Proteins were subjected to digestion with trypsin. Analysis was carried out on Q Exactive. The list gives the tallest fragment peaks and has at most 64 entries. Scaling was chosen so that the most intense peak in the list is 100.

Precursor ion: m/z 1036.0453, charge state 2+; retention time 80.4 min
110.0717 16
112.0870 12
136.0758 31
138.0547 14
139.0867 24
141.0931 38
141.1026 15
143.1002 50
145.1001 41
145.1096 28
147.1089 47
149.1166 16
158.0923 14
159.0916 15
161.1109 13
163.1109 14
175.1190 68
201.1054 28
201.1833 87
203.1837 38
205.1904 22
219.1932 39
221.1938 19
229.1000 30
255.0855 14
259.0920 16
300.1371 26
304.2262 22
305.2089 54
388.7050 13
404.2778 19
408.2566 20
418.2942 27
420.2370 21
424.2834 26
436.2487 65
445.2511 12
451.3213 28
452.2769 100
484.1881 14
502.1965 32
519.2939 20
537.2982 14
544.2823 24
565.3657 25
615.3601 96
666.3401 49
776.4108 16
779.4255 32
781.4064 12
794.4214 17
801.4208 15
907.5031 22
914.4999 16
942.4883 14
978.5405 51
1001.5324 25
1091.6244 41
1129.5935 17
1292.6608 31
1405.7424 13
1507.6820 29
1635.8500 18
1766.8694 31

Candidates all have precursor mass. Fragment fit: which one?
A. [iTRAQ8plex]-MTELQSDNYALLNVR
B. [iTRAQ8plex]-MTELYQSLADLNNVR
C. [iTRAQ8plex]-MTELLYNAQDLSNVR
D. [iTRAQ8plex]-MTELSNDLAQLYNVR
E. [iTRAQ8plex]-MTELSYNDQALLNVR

Choose B, [iTRAQ8plex]-MTELYQSLADLNNVR.

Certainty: secure
Interpreted peaks: {"112.0870": "immonium R-NH3", "136.0758": "immonium Y", "158.0923": "y1-NH3+", "175.1190": "y1+", "408.2566": "a1+", "436.2487": "b1+", "519.2939": "b2-H2O+", "537.2982": "b2+", "615.3601": "y5+", "666.3401": "b3+", "779.4255": "b4+", "801.4208": "y7+", "914.4999": "y8+", "942.4883": "b5+", "1001.5324": "y9+", "1129.5935": "y10+", "1292.6608": "y11+", "1405.7424": "y12+", "1635.8500": "y14+"}